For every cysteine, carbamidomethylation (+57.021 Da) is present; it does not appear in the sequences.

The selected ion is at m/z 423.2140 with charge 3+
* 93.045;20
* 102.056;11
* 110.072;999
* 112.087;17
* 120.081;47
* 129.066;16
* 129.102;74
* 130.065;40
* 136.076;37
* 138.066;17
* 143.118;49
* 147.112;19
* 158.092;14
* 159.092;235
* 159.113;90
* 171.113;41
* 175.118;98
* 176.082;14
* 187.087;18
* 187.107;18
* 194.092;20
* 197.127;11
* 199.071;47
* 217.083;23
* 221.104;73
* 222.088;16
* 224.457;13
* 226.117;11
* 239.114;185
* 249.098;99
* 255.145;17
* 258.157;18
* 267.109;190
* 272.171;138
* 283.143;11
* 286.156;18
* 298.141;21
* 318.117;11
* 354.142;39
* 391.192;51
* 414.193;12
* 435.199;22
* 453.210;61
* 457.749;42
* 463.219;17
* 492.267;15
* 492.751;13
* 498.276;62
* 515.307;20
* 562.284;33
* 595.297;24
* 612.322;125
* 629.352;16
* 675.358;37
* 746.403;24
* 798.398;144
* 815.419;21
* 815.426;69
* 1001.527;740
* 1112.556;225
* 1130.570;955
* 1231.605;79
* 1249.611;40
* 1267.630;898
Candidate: HESVWNSRPR (confidence 99%)
PTMs: none; Formula: C54H82N20O16; Share of listed intensity explained: 86%; Backbone bonds with an ion: 8 of 9; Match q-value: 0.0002; Source protein: Uncharacterized protein (BJF96_g1462, A0A2J8CEZ0); Termini: one end was not made by the enzyme; Order taken from the database: S7-R8
Marked peaks:
* 93.045;20 = n/a
* 102.056;11 = Imm-E
* 110.072;999 = Imm-H
* 112.087;17 = Imm-R-NH3
* 120.081;47 = n/a
* 129.066;16 = n/a
* 129.102;74 = n/a
* 130.065;40 = n/a
* 136.076;37 = n/a
* 138.066;17 = n/a
* 143.118;49 = n/a
* 147.112;19 = n/a
* 158.092;14 = y1-NH3
* 159.092;235 = Imm-W
* 159.113;90 = int SV-CO
* 171.113;41 = n/a
* 175.118;98 = y1
* 176.082;14 = n/a
* 187.087;18 = n/a
* 187.107;18 = int SV
* 194.092;20 = n/a
* 197.127;11 = n/a
* 199.071;47 = int ES-H2O
* 217.083;23 = int ES
* 221.104;73 = n/a
* 222.088;16 = n/a
* 224.457;13 = n/a
* 226.117;11 = n/a
* 239.114;185 = a2
* 249.098;99 = b2-H2O
* 255.145;17 = y2-NH3
* 258.157;18 = y4^2
* 267.109;190 = b2
* 272.171;138 = y2
* 283.143;11 = n/a
* 286.156;18 = int VW
* 298.141;21 = n/a
* 318.117;11 = n/a
* 354.142;39 = b3
* 391.192;51 = n/a
* 414.193;12 = n/a
* 435.199;22 = b4-H2O
* 453.210;61 = b4
* 457.749;42 = y7^2
* 463.219;17 = n/a
* 492.267;15 = y8-H2O^2
* 492.751;13 = y8-NH3^2
* 498.276;62 = y4-NH3
* 515.307;20 = y4
* 562.284;33 = n/a
* 595.297;24 = n/a
* 612.322;125 = y5-NH3
* 629.352;16 = y5
* 675.358;37 = n/a
* 746.403;24 = n/a
* 798.398;144 = y6-NH3
* 815.419;21 = n/a
* 815.426;69 = y6
* 1001.527;740 = y8
* 1112.556;225 = y9-H2O
* 1130.570;955 = y9
* 1231.605;79 = n/a
* 1249.611;40 = n/a
* 1267.630;898 = p

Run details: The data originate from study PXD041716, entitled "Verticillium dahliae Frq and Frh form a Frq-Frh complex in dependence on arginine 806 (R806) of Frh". The material is from Verticillium dahliae JR2. enzyme=trypsin. Measurements were performed with Q Exactive HF as the instrument. Multiply charged fragments may be listed at their singly charged m/z, since the data were charge-deconvoluted.